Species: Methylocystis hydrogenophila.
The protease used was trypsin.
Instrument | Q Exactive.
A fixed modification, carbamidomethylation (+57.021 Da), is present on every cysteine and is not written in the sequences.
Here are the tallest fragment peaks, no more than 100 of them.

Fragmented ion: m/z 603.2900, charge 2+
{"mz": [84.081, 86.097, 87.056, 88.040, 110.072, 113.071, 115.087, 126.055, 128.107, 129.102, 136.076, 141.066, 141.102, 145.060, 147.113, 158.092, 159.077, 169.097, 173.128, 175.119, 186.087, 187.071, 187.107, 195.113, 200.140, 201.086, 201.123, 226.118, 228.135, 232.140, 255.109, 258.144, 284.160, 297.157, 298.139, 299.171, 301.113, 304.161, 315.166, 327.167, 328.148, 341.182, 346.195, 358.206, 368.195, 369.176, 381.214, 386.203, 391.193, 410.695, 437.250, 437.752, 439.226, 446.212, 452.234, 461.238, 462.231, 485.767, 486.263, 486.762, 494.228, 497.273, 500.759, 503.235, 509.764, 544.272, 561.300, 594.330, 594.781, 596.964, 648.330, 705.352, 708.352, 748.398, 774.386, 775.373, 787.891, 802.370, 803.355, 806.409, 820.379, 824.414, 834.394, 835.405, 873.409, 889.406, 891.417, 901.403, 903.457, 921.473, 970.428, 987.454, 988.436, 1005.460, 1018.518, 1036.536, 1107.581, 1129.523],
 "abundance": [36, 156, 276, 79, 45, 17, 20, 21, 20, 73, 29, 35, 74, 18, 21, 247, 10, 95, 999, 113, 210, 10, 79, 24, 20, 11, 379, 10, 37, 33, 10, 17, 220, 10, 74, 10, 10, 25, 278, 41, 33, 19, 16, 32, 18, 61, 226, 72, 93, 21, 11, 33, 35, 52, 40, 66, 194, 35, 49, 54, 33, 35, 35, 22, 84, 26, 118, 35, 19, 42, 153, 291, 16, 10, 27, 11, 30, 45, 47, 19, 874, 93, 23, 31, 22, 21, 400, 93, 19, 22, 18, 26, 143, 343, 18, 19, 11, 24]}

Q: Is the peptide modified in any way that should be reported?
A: No.

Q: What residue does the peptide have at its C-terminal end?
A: R, that is, arginine.

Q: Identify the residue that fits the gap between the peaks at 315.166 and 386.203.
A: They sit 71.037 apart, and that matches alanine (A) (residue mass 71.037).

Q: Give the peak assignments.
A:
y1: 175.119
y2: 304.161
y3: 391.193
y4: 462.231
y5: 561.300
y6: 648.330
y7: 705.352
y8: 820.379
y8++: 410.695
y9: 891.417
y9++: 446.212
y10: 1005.460
y10++: 503.235
b2: 201.123
b3: 315.166
b4: 386.203
y1-NH3: 158.092
y5-NH3: 544.272
y8-H2O: 802.370
y8-NH3: 803.355
y9-H2O: 873.409
y10-H2O: 987.454
y10-NH3: 988.436
y10-H2O++: 494.228
b3-H2O: 297.157
b3-NH3: 298.139
b4-H2O: 368.195
b4-NH3: 369.176
a2: 173.128
a4: 358.206
precursor-NH3++: 594.781
int AS-H2O: 141.066
int GS: 145.060
int AS: 159.077
int SV-H2O: 169.097
int NA: 186.087
int AD: 187.071
int SV: 187.107
int LN-CO: 200.140
int LN: 228.135
int SVA: 258.144
int LNA: 299.171
int NAD: 301.113
imm(L/I): 86.097
imm(N): 87.056
imm(D): 88.040

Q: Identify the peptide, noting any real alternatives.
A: SLNADGSVASER
P(correct): 0.99

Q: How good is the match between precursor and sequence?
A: A theoretical m/z of 603.2915 puts the error at -2.4 ppm.

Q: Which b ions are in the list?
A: b2, b3 and b4.

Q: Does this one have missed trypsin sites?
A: Zero missed sites.